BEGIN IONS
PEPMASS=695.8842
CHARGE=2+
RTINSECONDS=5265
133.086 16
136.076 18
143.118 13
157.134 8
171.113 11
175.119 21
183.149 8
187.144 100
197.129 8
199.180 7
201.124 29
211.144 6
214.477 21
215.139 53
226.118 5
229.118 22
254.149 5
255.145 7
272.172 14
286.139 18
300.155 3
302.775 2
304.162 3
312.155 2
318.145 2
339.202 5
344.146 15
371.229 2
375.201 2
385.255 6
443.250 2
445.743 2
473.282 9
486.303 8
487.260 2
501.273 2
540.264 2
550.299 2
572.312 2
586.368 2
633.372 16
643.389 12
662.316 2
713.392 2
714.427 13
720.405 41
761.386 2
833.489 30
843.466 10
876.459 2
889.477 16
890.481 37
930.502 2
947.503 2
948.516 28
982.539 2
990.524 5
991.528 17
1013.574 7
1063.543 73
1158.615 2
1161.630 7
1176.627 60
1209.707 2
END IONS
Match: TLIDDLSFTLPR
Conf.: 0.99
Monoisotopic mass: 1389.7504 Da
Intensity explained: 65%
Precursor neutral mass: 1389.754 Da
Order taken from the database: T1-L2
Ion assignments:
m/z 175.119: y1
m/z 183.149: internal LP-CO
m/z 187.144: a2
m/z 197.129: b2-H2O
m/z 201.124: internal LS
m/z 211.144: internal LP
m/z 215.139: b2
m/z 229.118: internal ID
m/z 255.145: y2-NH3
m/z 272.172: y2
m/z 344.146: internal IDD
m/z 385.255: y3
m/z 443.250: b4
m/z 486.303: y4
m/z 540.264: b5-H2O
m/z 633.372: y5
m/z 720.405: y6
m/z 833.489: y7
m/z 930.502: y8-H2O
m/z 948.516: y8
m/z 1063.543: y9
m/z 1158.615: y10-H2O
m/z 1176.627: y10

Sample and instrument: Conditions of this sample: organism: Homo sapiens (ancient); material: dental calculus; extract: demineralized, SP3 protein extraction. The peptides result from digestion with trypsin. These spectra were measured on Q Exactive.